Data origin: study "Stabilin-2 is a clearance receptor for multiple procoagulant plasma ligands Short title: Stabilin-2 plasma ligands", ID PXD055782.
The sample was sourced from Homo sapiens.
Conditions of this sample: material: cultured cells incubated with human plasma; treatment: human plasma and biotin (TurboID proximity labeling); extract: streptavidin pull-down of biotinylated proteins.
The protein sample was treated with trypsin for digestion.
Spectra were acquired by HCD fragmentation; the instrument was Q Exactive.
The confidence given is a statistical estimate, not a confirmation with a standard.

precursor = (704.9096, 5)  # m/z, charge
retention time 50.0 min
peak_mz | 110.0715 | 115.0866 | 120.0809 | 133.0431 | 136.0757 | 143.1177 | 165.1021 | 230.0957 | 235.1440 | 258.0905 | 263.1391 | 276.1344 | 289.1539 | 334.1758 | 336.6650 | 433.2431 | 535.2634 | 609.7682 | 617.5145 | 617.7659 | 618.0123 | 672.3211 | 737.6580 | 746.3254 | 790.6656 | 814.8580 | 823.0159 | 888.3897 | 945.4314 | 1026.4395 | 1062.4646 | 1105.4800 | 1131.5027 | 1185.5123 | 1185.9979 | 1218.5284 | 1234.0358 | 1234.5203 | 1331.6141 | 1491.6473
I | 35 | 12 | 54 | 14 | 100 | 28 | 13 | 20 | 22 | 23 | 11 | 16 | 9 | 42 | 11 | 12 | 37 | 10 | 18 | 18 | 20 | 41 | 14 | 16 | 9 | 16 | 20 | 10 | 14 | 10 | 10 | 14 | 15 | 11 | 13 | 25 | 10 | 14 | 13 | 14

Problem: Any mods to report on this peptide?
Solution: Yes. Present: carbamidomethylation on C12, carbamidomethylation on C19 and carbamidomethylation on C24.

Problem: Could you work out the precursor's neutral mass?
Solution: 3519.512 Da, the result of (m/z minus 1.00728) times 5.

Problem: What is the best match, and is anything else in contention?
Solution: GLYVFQGDSSPC[Carbamidomethyl]SAFEFHC[Carbamidomethyl]LSGEC[Carbamidomethyl]IHSSWR, high, 99%

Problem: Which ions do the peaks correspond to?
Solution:
110.0715: imm H
120.0809: imm F
133.0431: imm C(cam)
136.0757: imm Y
143.1177: a2
230.0957: int PC[Carbamidomethyl]-28
235.1440: int YV-28
258.0905: int PC[Carbamidomethyl]
263.1391: int YV
276.1344: int FQ
334.1758: b3
336.6650: y5^2+
433.2431: b4
535.2634: y4
609.7682: y10^2+
672.3211: y5
746.3254: y12^2+
790.6656: y19^3+
814.8580: y13^2+
823.0159: y20^3+
888.3897: y14^2+
945.4314: y7
1026.4395: y16^2+
1105.4800: y18^2+
1131.5027: y9
1218.5284: y10
1331.6141: y11
1491.6473: y12

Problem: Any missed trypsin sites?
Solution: No missed cleavages.

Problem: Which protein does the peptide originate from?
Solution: Low-density lipoprotein receptor (LDLR, P01130), residues 186 to 215.